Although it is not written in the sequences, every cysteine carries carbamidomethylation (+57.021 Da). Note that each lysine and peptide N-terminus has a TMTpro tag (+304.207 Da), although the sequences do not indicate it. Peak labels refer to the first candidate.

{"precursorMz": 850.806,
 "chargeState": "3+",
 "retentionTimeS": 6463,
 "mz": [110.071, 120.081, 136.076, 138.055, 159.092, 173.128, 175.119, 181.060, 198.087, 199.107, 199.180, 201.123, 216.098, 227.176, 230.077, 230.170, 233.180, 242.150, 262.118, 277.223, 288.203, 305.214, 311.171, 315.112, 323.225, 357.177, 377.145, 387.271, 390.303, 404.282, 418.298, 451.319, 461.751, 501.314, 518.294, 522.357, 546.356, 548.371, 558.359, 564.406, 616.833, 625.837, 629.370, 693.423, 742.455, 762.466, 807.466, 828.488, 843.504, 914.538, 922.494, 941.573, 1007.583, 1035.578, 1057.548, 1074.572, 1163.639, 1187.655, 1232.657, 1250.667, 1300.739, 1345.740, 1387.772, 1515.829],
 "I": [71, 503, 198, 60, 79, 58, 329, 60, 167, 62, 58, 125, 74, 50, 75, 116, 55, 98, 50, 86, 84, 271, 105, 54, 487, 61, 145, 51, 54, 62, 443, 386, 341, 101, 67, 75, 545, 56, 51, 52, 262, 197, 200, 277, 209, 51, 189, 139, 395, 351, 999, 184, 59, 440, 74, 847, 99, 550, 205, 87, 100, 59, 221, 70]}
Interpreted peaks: immonium F (120.08); internal SL-CO (173.13); y1 (175.12); internal QS-H2O (198.09); internal LL-CO (199.18); internal SL (201.12); internal QS (216.10); internal LL (227.18); internal ND (230.08); internal LQ (242.15); internal FN (262.12); y2 (288.20); whole tag (305.21); internal DLQ (357.18); internal FND (377.15); y3 (387.27); a1 (390.30); b1 (418.30); y4 (501.31); b2 (546.36); y5 (629.37); b3 (693.42); y6 (742.46); b4 (807.47); y7 (843.50); y8 (914.54); b5 (922.49); a6 (1007.58); b6 (1035.58); y9-NH3 (1057.55); y9 (1074.57); b7 (1163.64); y10 (1187.66); b8-H2O (1232.66); b8 (1250.67); y11 (1300.74); b9-H2O (1345.74); y12 (1387.77); y13 (1515.83)
Best candidate: IQFNDLQSLLCATLQNVLR, probability 0.99
Modified residues: only the fixed ones | Bond coverage: 18 of 18 | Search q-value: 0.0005 | Residues whose order the peaks leave open: none

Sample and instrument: The sample was obtained from Homo sapiens. Peptides were produced with trypsin as the protease. Peptides were fragmented with HCD and the spectra were recorded on Orbitrap Exploris 480.